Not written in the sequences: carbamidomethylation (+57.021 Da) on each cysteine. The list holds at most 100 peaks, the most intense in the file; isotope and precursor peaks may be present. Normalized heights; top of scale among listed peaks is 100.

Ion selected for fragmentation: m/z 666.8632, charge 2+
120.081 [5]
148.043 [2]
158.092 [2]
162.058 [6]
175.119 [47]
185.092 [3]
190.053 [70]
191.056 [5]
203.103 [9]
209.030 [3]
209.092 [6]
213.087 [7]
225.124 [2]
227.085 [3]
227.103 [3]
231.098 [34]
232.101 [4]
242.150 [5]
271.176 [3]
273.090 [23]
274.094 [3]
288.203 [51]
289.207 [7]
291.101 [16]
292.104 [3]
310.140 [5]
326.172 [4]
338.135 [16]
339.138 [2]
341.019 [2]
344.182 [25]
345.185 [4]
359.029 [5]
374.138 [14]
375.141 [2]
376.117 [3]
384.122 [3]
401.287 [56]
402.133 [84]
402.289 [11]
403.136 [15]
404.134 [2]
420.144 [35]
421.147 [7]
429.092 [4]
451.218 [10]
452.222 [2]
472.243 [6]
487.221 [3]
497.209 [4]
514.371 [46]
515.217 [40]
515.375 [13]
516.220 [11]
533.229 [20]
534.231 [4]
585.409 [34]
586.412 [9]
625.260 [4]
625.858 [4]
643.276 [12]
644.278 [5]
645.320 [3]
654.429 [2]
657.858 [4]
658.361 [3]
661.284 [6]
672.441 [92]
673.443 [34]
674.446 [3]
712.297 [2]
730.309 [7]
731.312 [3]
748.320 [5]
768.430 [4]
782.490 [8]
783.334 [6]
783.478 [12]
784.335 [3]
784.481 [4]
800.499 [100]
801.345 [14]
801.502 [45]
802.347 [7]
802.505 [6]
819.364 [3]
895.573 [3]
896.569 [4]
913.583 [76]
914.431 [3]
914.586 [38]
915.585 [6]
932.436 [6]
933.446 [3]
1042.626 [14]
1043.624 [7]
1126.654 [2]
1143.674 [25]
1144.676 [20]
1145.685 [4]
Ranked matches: {"[Acetyl]-M[Oxidation]TELQSALLLR": "99%"}
PTMs: acetylation on the N-terminus and oxidation on M1
Elemental formula: C57H101N15O19S
Theoretical neutral mass: 1331.7119 Da
Explained intensity: 91%
Cleavages seen: 10 of 10
Observed mass: 1331.712 Da
Order not fixed by the main ion series: none
Interpreted peaks:
ion	m/z
y7	800.499
y6	672.441
b3-H2O	402.133
y8	913.583
b1	190.053
y3	401.287
y2	288.203
y1	175.119
y4	514.371
y7 iso1	801.502
b4-H2O	515.217
y8 iso1	914.586
b3	420.144
y5	585.409
int. TE	231.098
y6 iso1	673.443
y10	1143.674
int. TEL	344.182
b2-H2O	273.090
y10 iso1	1144.676
b4	533.229
b2	291.101
b3-H2O iso1	403.136
b7-H2O	801.345
y9	1042.626
y4 iso1	515.375
y7-NH3	783.478
b5-H2O	643.276
y3 iso1	402.289
b4-H2O iso1	516.220
int. TE-CO	203.103
y5 iso1	586.412
y7-H2O	782.490
b6-H2O	730.309
int. TE-H2O	213.087
b3 iso1	421.147
y9 iso1	1043.624
b7-H2O iso1	802.347
y2 iso1	289.207
y8 iso2	915.585
a1	162.058
int. TELQ	472.243
y7 iso2	802.505
b8	932.436
b5	661.284
int. LQ	242.150
b1 iso1	191.056
b5-H2O iso1	644.278
b6	748.320
b4 iso1	534.231
int. TEL iso1	345.185
y10 iso2	1145.685
int. TE iso1	232.101
y7-NH3 iso1	784.481
precursor-H2O++	657.858
int. TEL-H2O	326.172
b8-H2O	914.431
y6 iso2	674.446
b7	819.364
b8 iso1	933.446
b2-H2O iso1	274.094
y8-H2O	895.573
y2-NH3	271.176
precursor-H2O++ iso1	658.361
b2 iso1	292.104
b2-CH4SO	227.103
b6-H2O iso1	731.312
y10-NH3	1126.654
y1-NH3	158.092
y6-H2O	654.429

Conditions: The biological source of the sample is Homo sapiens. enzyme=trypsin. Fragmented using HCD.